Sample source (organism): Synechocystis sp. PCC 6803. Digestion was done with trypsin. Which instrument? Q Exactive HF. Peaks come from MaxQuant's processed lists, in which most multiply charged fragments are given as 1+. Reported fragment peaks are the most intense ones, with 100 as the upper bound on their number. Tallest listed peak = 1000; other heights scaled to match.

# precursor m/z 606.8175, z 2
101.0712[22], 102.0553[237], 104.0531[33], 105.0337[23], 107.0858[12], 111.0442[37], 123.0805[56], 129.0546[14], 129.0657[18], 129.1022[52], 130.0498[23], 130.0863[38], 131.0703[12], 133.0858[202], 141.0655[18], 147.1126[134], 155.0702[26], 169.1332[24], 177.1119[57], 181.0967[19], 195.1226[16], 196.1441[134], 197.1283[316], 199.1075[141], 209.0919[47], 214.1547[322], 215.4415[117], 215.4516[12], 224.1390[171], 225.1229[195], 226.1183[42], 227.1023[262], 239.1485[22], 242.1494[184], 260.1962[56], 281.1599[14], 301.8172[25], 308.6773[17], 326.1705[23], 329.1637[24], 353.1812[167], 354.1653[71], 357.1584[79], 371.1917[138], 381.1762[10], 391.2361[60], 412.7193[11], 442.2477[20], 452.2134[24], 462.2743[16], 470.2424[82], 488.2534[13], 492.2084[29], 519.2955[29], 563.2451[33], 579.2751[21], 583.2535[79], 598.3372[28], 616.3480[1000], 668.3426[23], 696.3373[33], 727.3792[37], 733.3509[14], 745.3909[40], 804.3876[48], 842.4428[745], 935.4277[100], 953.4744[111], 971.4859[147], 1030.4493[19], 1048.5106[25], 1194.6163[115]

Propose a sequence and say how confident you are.
QLEPEPGAMLK
Reliability: near certain

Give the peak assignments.
a1+ 101.0712 | imm(E) 102.0553 | imm(M) 104.0531 | internal-GA 129.0657 | y1-H2O+ 129.1022 | y1-NH3+ 130.0863 | y1+ 147.1126 | internal-EP-CO 199.1075 | internal-EP-H2O 209.0919 | a2+ 214.1547 | b2-H2O+ 224.1390 | b2-NH3+ 225.1229 | internal-PGA 226.1183 | internal-EP 227.1023 | b2+ 242.1494 | y2+ 260.1962 | y6++ 308.6773 | b3-H2O+ 353.1812 | b3-NH3+ 354.1653 | internal-PGAM 357.1584 | b3+ 371.1917 | internal-PEPG 381.1762 | y3+ 391.2361 | y8-H2O++ 412.7193 | internal-PEPGA 452.2134 | y4+ 462.2743 | internal-PGAML 470.2424 | y5+ 519.2955 | b5-H2O+ 579.2751 | internal-PEPGAM 583.2535 | y6+ 616.3480 | y7-H2O+ 727.3792 | b7-H2O+ 733.3509 | y7+ 745.3909 | b8-H2O+ 804.3876 | y8+ 842.4428 | b9-H2O+ 935.4277 | y9-H2O+ 953.4744 | y9+ 971.4859 | b10-H2O+ 1048.5106

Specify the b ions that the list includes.
b2 and b3.